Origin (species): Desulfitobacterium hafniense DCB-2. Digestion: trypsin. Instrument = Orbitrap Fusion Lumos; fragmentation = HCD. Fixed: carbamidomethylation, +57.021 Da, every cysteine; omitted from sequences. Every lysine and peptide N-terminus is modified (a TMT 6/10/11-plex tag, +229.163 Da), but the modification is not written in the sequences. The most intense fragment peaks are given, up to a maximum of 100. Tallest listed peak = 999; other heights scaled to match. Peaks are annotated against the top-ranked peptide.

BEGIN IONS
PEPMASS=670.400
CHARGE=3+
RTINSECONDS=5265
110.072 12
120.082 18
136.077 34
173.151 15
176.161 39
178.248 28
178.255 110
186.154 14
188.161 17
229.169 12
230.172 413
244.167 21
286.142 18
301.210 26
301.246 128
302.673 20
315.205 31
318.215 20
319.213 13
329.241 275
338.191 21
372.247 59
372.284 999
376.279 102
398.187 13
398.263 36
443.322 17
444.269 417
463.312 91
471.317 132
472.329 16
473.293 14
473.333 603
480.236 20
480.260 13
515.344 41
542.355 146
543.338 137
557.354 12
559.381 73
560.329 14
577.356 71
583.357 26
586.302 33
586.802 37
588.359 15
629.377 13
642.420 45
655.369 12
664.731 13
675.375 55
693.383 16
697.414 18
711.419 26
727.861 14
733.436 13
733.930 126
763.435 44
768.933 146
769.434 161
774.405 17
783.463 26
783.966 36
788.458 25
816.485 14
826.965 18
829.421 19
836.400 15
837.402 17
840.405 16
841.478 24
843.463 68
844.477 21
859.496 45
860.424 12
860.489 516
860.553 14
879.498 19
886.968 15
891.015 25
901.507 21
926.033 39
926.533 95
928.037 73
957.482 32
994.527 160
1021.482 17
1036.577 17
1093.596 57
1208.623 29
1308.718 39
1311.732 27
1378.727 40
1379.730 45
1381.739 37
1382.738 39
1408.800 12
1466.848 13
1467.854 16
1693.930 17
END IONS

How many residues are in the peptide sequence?
A total of 12 residues.

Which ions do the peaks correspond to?
y1: 376.279
y2: 473.333
y3: 588.359
y6^2: 583.357
y9: 1466.848
y9^2: 733.930
y10^2: 783.463
b1: 329.241
b2: 444.269
b3: 543.338
b5: 697.414
b6: 844.477
b7: 901.507
b9^2: 711.419
b10^2: 768.933
a1: 301.246
a3: 515.344
a6: 816.485
prec-NH3^3: 664.731
int. GYKD: 693.383
int. PGFGYK: 879.498
imm. F: 120.082
imm. Y: 136.077
tag ion: 230.172
b10^2 iso1: 769.434
y10^2 iso1: 783.966
y9 iso1: 1467.854

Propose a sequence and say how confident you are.
1. VDVPGFGYKDPK 99%

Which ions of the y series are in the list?
y1, y2, y3, y6, y9 and y10.

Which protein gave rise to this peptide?
Extracellular solute-binding protein family 3 (Dhaf_1043, B8FZM9), residues 63 to 74.